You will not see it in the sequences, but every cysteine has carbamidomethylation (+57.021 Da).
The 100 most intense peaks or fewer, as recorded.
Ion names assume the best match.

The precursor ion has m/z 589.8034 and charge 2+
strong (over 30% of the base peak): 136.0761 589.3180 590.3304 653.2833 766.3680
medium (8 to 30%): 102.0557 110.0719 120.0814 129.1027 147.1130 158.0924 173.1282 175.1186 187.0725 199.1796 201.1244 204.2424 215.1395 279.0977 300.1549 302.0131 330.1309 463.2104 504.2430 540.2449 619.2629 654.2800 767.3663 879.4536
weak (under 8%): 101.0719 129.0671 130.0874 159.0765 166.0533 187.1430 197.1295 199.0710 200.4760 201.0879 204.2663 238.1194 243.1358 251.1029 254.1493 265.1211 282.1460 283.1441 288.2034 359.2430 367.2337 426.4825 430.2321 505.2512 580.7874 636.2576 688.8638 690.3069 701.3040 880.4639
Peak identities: [(175.1186, "y1 +R"), (463.2104, "y3 +CQ"), (653.2833, "y4 +W[Trp->Kynurenin]"), (766.3680, "y5 +L"), (879.4536, "y6 +L"), (187.0725, "b2 +EG"), (300.1549, "b3 +L"), (158.0924, "y1-NH3"), (636.2576, "y4-NH3"), (282.1460, "b3-H2O"), (102.0557, "a1"), (159.0765, "a2"), (580.7874, "parent-H2O 2+"), (101.0719, "imm(Q)"), (767.3663, "y5 13C"), (880.4639, "y6 13C")]
Assignment: EGLLLW[Trp->Kynurenin]CQR [probable, 90%]
Chemical formula: C51H83N15O15S
Theoretical neutral mass: 1177.5914 Da
Matched intensity: 37%
Precursor neutral mass: 1177.592 Da

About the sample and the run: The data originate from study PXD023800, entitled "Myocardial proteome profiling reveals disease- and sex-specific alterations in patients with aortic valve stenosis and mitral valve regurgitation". In terms of species, the sample is from Homo sapiens. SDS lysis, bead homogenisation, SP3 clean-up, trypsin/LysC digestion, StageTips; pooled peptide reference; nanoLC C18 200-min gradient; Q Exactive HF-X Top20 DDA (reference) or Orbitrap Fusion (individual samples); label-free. Conditions of this sample: run type: pooled QC; method: Q Exactive HF-X, label-free data-dependent acquisition, unfractionated. The peptides result from digestion with trypsin. Fragmentation was done with HCD.